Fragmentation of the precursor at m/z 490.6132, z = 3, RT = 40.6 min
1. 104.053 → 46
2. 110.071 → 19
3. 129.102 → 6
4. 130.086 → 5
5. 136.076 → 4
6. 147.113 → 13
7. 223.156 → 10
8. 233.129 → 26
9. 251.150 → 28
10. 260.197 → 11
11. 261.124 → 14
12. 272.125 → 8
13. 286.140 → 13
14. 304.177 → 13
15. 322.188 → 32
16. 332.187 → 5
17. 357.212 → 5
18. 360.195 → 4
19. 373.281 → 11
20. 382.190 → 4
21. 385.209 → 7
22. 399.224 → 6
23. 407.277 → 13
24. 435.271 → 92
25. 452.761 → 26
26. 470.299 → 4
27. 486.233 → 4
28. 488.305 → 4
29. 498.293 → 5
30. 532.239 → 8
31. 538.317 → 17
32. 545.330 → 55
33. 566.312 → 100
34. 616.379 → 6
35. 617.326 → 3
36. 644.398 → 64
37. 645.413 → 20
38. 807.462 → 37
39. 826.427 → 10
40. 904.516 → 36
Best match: HLALMPYVGDLLK [0.99]
Elemental formula: C69H112N16O17S
Calculated mass: 1468.8112 Da
Species: Cellulophaga lytica
Neutral mass: 1468.818 Da
Order not fixed by the main ion series: H1-L2
Fragment assignments:
104.053: imm. M
110.071: imm. H
129.102: y1-H2O
130.086: y1-NH3
136.076: imm. Y
147.113: y1
223.156: a2
233.129: internal-PY-CO
251.150: b2
260.197: y2
261.124: internal-PY
272.125: internal-VGD
286.140: internal-GDL
304.177: b3-H2O
322.188: b3
332.187: b6^2
360.195: internal-PYV
373.281: y3
385.209: internal-VGDL
399.224: internal-GDLL
407.277: a4
435.271: b4
452.761: y8^2
470.299: y4-H2O
488.305: y4
532.239: internal-PYVGD
538.317: a5
545.330: y5
566.312: b5
644.398: y6
807.462: y7
826.427: b7
904.516: y8

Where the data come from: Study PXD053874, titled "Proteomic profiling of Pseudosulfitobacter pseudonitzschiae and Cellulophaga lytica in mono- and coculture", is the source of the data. The study covers Cellulophaga lytica and Pseudosulfitobacter pseudonitzschiae. Sample details: material: cells from agar colonies; medium: RMAR agar (1.2% agar). The protein sample was treated with trypsin for digestion. Instrument = Orbitrap Exploris 480; fragmentation = HCD.